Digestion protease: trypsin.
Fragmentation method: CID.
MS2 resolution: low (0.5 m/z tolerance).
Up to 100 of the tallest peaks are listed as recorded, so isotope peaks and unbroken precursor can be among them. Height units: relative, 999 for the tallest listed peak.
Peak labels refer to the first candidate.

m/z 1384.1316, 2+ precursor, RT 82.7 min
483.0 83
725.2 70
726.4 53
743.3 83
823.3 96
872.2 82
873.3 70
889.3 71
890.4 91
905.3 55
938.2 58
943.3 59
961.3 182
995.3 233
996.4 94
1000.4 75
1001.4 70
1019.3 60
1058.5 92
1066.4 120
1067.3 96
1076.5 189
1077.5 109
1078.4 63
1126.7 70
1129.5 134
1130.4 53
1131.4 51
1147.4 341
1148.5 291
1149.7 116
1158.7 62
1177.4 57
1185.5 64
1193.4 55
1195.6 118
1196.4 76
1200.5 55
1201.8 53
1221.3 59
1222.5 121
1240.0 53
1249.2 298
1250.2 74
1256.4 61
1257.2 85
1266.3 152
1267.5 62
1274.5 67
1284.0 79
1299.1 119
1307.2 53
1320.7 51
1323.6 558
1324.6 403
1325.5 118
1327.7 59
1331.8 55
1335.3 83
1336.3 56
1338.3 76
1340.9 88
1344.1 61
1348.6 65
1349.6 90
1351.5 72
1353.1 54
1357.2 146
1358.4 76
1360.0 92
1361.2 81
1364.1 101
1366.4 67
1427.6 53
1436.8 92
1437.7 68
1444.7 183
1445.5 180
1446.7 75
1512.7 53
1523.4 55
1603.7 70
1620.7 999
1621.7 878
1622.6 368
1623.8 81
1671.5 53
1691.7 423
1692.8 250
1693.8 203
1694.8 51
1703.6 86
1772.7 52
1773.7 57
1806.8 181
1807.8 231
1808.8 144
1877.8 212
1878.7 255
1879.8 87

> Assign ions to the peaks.
823.3 -> y7, 995.3 -> y9 +GD, 1066.4 -> y10 +A, 1195.6 -> y11 +E, 1323.6 -> y13 +GA, 1620.7 -> y16 +PSL, 1691.7 -> y17 +A, 1806.8 -> y18 +D, 1877.8 -> y19 +A, 743.3 -> b6, 890.4 -> b7 +F, 961.3 -> b8 +A, 1076.5 -> b9 +D, 1147.4 -> b10 +A, 1444.7 -> b13 +PSL, 1772.7 -> b17, 1177.4 -> y11-H2O, 1603.7 -> y16-NH3, 483.0 -> b4-H2O, 725.2 -> b6-H2O, 943.3 -> b8-H2O, 1058.5 -> b9-H2O, 1129.5 -> b10-H2O, 1427.6 -> b13-NH3, 996.4 -> y9+i, 1067.3 -> y10+i, 1077.5 -> b9+i, 1148.5 -> b10+i, 1196.4 -> y11+i, 1324.6 -> y13+i, 1621.7 -> y16+i, 1692.8 -> y17+i, 1773.7 -> b17+i, 1807.8 -> y18+i, 1878.7 -> y19+i

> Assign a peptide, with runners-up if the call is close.
EELEELFADAPSLGAEAGDTDMSIEK
Match confidence: 99%

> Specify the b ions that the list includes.
b6, b7, b8, b9, b10, b13 and b17.

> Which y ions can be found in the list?
y7, y9, y10, y11, y13, y16, y17, y18 and y19.

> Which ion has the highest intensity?
At m/z 1620.7 the ion is y16, which denotes the last 16 residues (PSLGAEAGDTDMSIEK), charge 1+.

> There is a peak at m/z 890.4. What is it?
The signal at m/z 890.4 is annotated b7: the first 7 residues (EELEELF), charge 1+.